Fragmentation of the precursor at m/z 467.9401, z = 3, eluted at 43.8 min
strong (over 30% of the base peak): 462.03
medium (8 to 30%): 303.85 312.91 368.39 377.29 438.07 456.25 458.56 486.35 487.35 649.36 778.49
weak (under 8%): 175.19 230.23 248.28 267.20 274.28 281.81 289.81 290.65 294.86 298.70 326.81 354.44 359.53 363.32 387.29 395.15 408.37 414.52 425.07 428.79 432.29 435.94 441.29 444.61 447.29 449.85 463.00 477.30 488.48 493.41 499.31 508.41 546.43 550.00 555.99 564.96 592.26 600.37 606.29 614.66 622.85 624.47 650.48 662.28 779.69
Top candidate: EK[+229.1629]HEYVLVR
Conf.: almost certain, 99%
PTMs: a TMT 6/10/11-plex tag on K2
Formula: C61[13C]4H105N16[15N]O17
Calculated mass: 1400.7979 Da
Precursor error: +0.4 ppm
Explained intensity: 70%
Order not shown by the fragments: E1-K2
Matched peaks:
175.19,y1
274.28,y2
303.85,b3-H2O^2
312.91,b3^2
368.39,b4-H2O^2
377.29,b4^2
387.29,y3
458.56,y7^2
462.03,parent-H2O^3
486.35,y4
487.35,b2
488.48,b2+i
499.31,b6-H2O^2
508.41,b6^2
564.96,b7^2
624.47,b3
649.36,y5
650.48,y5+i
778.49,y6

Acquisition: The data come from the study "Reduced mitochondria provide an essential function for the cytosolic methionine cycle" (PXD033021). The sample derives from Paratrimastix pyriformis. Recorded for this sample: material: cells; tmt channels: differential centrifugation subcellular fractions (LOPIT). The peptides result from digestion with trypsin. Run on Orbitrap Fusion, fragmented with CID. Expect fragment mass errors of up to 0.5 m/z.